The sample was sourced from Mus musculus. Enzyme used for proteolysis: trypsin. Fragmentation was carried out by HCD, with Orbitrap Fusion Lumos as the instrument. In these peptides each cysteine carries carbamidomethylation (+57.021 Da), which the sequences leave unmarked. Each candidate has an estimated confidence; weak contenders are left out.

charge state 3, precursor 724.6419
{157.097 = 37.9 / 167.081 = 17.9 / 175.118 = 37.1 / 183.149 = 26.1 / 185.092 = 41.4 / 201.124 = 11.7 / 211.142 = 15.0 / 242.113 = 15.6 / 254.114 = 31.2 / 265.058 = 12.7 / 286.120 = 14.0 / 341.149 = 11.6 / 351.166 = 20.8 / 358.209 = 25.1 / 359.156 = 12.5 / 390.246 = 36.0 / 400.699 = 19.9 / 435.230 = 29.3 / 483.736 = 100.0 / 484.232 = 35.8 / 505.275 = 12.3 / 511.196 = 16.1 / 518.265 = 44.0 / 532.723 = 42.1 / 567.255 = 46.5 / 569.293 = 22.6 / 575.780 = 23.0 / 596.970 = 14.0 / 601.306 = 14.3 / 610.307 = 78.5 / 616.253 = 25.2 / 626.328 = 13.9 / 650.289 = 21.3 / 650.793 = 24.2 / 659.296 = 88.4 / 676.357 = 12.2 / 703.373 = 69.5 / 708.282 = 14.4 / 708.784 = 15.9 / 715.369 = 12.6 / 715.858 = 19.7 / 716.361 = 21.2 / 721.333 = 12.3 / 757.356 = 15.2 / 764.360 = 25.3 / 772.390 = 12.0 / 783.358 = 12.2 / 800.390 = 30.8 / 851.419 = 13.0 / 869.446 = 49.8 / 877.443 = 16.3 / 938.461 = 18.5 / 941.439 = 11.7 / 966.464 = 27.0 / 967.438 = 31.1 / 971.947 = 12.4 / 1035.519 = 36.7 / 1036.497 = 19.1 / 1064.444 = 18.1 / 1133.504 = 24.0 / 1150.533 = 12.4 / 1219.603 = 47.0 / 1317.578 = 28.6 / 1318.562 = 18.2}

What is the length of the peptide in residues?
Length: 20 residues.

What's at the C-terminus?
R (arginine).

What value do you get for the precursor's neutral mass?
2170.904 Da, calculated as (m/z − 1.00728) × 3.

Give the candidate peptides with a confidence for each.
MGPSSSPIPSPS(ph)PS(ph)PTDSKR
Reliability: 99%

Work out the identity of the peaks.
175.118 y1 | 242.113 GPS internal | 286.120 b3 | 359.156 PSSS internal | 390.246 y3 | 435.230 y8-H3PO4++ | 505.275 y4 | 567.255 y10-H3PO4++ | 569.293 PSSSPI internal | 616.253 y10++ | 659.296 y12-H3PO4++ | 703.373 y6 | 708.282 y12++ | 708.784 y12++ 13C | 757.356 b8 | 764.360 y14-H3PO4++ | 772.390 y7-H3PO4 | 869.446 y8-H3PO4 | 941.439 b10 | 967.438 y8 | 971.947 y19-H3PO4++ | 1133.504 y10-H3PO4 | 1317.578 y12-H3PO4

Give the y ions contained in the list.
y1, y3, y4, y6, y8, y10 and y12.

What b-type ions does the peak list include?
b3, b8 and b10.